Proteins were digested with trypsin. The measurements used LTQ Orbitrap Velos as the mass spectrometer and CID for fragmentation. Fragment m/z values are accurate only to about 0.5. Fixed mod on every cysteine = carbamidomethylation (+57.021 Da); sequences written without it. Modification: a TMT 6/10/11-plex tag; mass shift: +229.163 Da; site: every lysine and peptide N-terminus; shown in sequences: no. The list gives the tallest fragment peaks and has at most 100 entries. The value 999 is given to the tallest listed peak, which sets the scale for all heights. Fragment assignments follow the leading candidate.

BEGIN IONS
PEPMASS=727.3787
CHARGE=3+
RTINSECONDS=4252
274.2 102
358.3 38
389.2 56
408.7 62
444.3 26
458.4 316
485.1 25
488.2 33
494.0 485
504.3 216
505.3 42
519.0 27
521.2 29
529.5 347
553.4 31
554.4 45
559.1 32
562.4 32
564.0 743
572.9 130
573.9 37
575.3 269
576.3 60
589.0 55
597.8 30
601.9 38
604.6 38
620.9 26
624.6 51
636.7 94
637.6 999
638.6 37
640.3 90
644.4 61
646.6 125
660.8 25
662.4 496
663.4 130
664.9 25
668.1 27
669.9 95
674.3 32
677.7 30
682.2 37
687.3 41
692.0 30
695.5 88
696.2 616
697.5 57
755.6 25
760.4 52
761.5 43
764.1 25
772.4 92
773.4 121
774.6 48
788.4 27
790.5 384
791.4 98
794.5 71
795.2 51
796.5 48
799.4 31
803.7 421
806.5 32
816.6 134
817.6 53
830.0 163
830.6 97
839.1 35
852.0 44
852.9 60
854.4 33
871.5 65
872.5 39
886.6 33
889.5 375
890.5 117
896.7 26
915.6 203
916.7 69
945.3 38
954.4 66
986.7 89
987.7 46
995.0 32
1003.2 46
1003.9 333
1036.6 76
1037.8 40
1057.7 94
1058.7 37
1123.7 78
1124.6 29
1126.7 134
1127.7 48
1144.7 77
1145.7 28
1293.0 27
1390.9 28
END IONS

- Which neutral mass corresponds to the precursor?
  2179.114 Da, calculated as (m/z − 1.00728) × 3.

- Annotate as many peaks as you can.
  274.2 y(2) +VR; 389.2 y(3) +D; 504.3 y(4) +D; 575.3 y(5) +A; 662.4 y(6) +S; 790.5 y(7) +Q; 889.5 y(8) +V; 1036.6 y(9) +F; 519.0 y(9)^2+; 1123.7 y(10) +S; 562.4 y(10)^2+; 358.3 b(1) +Q; 554.4 b(3) +PV; 816.6 b(5) +DF; 915.6 b(6) +V; 458.4 b(6)^2+; 986.7 b(7) +A; 494.0 b(7)^2+; 1057.7 b(8) +A; 529.5 b(8)^2+; 1144.7 b(9) +S; 572.9 b(9)^2+; 646.6 b(10)^2+ +F; 1390.9 b(11) +V; 696.2 b(11)^2+; 803.7 b(13)^2+ +QS; 1003.9 b(17)^2+; 644.4 y(6)-H2O; 772.4 y(7)-H2O; 773.4 y(7)-NH3; 871.5 y(8)-H2O; 1126.7 b(9)-H2O; 564.0 b(9)-H2O^2+; 637.6 b(10)-H2O^2+; 830.0 b(14)-H2O^2+; 505.3 y(4) iso1; 576.3 y(5) iso1; 663.4 y(6) iso1; 774.6 y(7)-NH3 iso1; 791.4 y(7) iso1; 817.6 b(5) iso1; 890.5 y(8) iso1; 916.7 b(6) iso1; 987.7 b(7) iso1; 1037.8 y(9) iso1; 1058.7 b(8) iso1; 1124.6 y(10) iso1; 1145.7 b(9) iso1

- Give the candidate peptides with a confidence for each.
  QPVDFVAASFVQSADDVR
Certainty: 0.99
Competing matches: -

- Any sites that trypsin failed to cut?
  None were missed.

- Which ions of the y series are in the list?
  y2, y3, y4, y5, y6, y7, y8, y9 and y10.